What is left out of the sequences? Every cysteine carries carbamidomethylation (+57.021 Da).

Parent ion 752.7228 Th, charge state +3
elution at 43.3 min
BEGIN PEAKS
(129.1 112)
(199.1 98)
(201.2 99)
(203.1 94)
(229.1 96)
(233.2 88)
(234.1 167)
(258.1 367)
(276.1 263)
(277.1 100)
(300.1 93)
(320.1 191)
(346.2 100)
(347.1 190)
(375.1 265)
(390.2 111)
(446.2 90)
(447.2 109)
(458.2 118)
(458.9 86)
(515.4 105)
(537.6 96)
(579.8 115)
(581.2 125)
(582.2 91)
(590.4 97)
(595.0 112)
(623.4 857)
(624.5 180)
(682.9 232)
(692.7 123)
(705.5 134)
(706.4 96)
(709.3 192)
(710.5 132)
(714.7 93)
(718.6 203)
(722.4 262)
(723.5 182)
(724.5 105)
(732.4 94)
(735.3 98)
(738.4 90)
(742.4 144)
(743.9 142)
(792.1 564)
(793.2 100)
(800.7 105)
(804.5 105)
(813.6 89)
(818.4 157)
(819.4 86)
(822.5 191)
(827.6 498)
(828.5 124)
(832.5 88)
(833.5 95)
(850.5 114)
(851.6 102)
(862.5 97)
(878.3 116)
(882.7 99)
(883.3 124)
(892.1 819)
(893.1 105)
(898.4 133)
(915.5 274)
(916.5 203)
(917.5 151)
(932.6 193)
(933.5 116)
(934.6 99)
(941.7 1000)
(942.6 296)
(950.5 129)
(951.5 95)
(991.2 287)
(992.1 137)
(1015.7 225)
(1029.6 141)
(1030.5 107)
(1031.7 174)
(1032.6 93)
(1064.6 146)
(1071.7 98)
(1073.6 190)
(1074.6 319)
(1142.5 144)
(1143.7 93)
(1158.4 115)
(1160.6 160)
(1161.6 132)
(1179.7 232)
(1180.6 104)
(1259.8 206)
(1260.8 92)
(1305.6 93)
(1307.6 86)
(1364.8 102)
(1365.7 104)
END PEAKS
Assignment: GSMVVEAFAGKDTLKVPYESK - 0.98
Formula: C101H162N24O32S
Monoisotopic mass: 2255.1508 Da
Explained intensity: 42%
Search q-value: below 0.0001
Precursor neutral mass: 2255.147 Da
Stretches of unproven order: G1-M3, T13-L14, P17-E19, S20-K21
Marked peaks: y2 (234.1) | y5 (623.4) | y6 (722.4) | y7 (850.5) | y9 (1064.6) | y10 (1179.7) | y10^2 (590.4) | y11 (1307.6) | y12 (1364.8) | y12^2 (682.9) | y13^2 (718.6) | y14^2 (792.1) | y15^2 (827.6) | y16^2 (892.1) | y17^2 (941.7) | y18^2 (991.2) | b3 (276.1) | b4 (375.1) | y1-H2O (129.1) | y7-H2O (832.5) | b3-H2O (258.1) | y5 13C (624.5) | y10 13C (1180.6) | y12 13C (1365.7)

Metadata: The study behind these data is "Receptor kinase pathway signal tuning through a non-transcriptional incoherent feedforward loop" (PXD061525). Origin (species): Arabidopsis thaliana. Recorded for this sample: treatment: CLE45 peptide; material: roots; dose: 20 nM; time: 3 h treatment; extract: anti-GFP immunoprecipitate, gel lane 15-250 kDa. Protein cleavage by trypsin. Mass spectrometer used: Orbitrap Fusion. Fragment masses are of low resolution, good to about 0.5 m/z.